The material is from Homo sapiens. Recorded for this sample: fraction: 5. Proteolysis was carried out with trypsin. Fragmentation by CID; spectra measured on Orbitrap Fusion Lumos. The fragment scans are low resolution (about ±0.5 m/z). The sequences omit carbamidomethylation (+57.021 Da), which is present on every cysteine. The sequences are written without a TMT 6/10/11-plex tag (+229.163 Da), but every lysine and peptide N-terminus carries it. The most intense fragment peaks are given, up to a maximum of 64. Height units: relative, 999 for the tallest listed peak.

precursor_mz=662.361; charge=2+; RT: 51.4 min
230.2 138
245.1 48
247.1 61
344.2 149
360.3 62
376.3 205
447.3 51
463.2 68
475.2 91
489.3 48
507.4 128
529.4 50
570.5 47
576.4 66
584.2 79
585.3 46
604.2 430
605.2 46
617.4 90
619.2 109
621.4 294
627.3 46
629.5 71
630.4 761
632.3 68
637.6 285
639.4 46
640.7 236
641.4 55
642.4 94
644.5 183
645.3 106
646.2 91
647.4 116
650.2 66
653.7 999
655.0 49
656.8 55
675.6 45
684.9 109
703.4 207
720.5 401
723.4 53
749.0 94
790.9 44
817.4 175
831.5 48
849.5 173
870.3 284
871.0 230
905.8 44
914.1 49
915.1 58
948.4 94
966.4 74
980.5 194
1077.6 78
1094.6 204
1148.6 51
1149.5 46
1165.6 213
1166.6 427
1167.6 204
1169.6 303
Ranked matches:
1) NMEVNMK	99%
Molecular formula: C50[13C]8H100N12[15N]2O16S2 | Monoisotopic mass: 1322.7092 Da | Intensity explained: 40% | Cleavages seen: 6 of 6 | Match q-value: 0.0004 | Source protein: ATP-dependent RNA helicase DHX29 (DHX29, Q7Z478) | Protein positions: 224-230 | Protein's organism: Homo sapiens | Precursor neutral mass: 1322.707 Da
What each peak is: 344.2 b1, 376.3 y1, 447.3 a2, 475.2 b2, 489.3 y2-18, 507.4 y2, 576.4 a3, 604.2 b3, 605.2 b3 iso1, 621.4 y3, 653.7 precursor-18(2+), 703.4 b4, 720.5 y4, 817.4 b5, 831.5 y5-18, 849.5 y5, 948.4 b6, 980.5 y6